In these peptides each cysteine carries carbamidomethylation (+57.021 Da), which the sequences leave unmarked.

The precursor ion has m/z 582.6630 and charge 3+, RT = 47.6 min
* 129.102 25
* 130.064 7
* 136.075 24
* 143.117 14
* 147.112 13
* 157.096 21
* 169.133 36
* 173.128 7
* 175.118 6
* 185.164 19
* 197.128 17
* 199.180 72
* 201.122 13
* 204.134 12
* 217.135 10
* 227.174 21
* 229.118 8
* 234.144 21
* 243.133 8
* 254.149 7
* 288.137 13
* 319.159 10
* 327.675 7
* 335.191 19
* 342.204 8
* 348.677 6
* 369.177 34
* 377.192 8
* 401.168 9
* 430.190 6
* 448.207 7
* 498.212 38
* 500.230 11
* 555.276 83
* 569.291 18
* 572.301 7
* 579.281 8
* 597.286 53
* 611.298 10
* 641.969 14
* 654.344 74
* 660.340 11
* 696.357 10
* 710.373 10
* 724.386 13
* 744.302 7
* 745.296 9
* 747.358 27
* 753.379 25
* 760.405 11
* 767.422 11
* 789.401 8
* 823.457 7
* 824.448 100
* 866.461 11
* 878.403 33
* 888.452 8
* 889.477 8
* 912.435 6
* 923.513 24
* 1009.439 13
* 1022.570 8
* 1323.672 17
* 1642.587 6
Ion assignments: 129.10 y1-H2O; 136.08 imm. Y; 147.11 y1; 157.10 int(VG); 169.13 int(PV-CO); 197.13 int(PV); 199.18 a2; 201.12 int(EV-CO); 227.17 b2; 229.12 int(EV); 234.14 y2; 254.15 int(PVG); 319.16 y6-NH3++; 327.68 y6++; 335.19 y3; 369.18 int(PVGD); 401.17 int(VGDE); 555.28 y5; 597.29 int(PVGDEV); 654.34 y6; 724.39 b7; 760.41 y15++; 767.42 y7; 823.46 b8; 824.45 y8; 923.51 y9; 1022.57 y10; 1323.67 y13
Interpretation: IIPVGDEVVGIVGYTSK - 99%
Formula: C80H132N18O25; Theoretical neutral mass: 1744.9611 Da; Intensity explained: 64%; Cleavages seen: 11 of 16; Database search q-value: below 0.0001; Protein's organism: Canis lupus; Observed mass: 1744.967 Da; Order not shown by the fragments: P3-V4, G5-E7, G13-Y14

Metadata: Sample species: Canis lupus lupus. Sample conditions: material: periodontal ligament stem cells. Proteolysis was carried out with trypsin. Which instrument? Q Exactive.